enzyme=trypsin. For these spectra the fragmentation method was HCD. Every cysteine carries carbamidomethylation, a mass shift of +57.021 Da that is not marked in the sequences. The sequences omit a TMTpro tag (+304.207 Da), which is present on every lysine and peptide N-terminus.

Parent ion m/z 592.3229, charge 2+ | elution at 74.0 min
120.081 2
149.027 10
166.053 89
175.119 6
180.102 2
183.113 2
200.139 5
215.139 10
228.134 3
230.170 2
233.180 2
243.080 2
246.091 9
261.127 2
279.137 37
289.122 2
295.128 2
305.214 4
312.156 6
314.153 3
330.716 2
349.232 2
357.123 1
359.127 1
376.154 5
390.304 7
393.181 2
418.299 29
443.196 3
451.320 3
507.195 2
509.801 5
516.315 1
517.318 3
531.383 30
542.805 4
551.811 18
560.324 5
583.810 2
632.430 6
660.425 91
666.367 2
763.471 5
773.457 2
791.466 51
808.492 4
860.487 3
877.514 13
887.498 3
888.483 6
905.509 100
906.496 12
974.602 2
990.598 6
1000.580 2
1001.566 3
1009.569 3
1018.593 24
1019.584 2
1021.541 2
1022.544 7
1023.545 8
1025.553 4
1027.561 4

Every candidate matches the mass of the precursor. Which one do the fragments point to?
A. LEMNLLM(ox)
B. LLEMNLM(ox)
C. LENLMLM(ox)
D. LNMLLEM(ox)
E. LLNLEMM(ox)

B, namely LLEMNLM(ox).

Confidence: secure, 99%
What each peak is: 166.053 [y1 +M(ox)], 279.137 [y2 +L], 393.181 [y3 +N], 418.299 [b1 +L], 531.383 [b2 +L], 660.425 [b3 +E], 791.466 [b4 +M], 905.509 [b5 +N], 1018.593 [b6 +L], 215.139 [y2-CH4SO], 261.127 [y2-H2O], 376.154 [y3-NH3], 507.195 [y4-NH3], 773.457 [b4-H2O], 887.498 [b5-H2O], 888.483 [b5-NH3], 1000.580 [b6-H2O], 1001.566 [b6-NH3], 390.304 [a1], 632.430 [a3], 763.471 [a4], 877.514 [a5], 990.598 [a6], 560.324 [parent-CH4SO++], 583.810 [parent-NH3++], 200.139 [int. NL-CO], 228.134 [int. NL], 246.091 [int. MN], 305.214 [intact tag]